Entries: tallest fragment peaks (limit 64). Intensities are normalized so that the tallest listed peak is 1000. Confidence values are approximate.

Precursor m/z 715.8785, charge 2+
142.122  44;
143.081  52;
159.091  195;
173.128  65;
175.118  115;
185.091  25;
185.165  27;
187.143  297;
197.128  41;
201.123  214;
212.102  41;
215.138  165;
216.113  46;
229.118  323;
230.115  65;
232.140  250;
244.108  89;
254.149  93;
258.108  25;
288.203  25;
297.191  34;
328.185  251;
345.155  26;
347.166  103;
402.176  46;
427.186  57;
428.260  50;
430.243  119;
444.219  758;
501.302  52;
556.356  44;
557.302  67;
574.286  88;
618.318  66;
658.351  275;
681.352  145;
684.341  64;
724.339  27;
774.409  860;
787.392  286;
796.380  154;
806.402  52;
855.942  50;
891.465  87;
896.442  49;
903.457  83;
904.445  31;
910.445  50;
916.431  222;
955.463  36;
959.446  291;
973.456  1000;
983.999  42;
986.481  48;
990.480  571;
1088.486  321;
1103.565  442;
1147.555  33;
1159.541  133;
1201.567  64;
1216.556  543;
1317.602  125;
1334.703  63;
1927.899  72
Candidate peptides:
1. DLVLSEPSSQSLR, probability 0.99
PTMs: none; Molecular formula: C60H103N17O23; Theoretical neutral mass: 1429.7413 Da; Intensity explained: 39%; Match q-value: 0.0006; Taxon: Homo sapiens; Order not fixed by the main ion series: D1-L2, P7-S11
Fragment annotation: 175.118 [y1], 185.091 [int PS], 201.123 [a2], 229.118 [b2], 288.203 [y2], 328.185 [b3], 774.409 [y7], 903.457 [y8], 910.445 [b9-H2O], 973.456 [y9-NH3], 990.480 [y9], 1103.565 [y10]

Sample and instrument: The sample was sourced from Homo sapiens. The sample: material: kidney glomeruli (laser-microdissected, FFPE biopsy); clinical group: membranous nephropathy. The digest was prepared with trypsin. MS instrument: Q Exactive.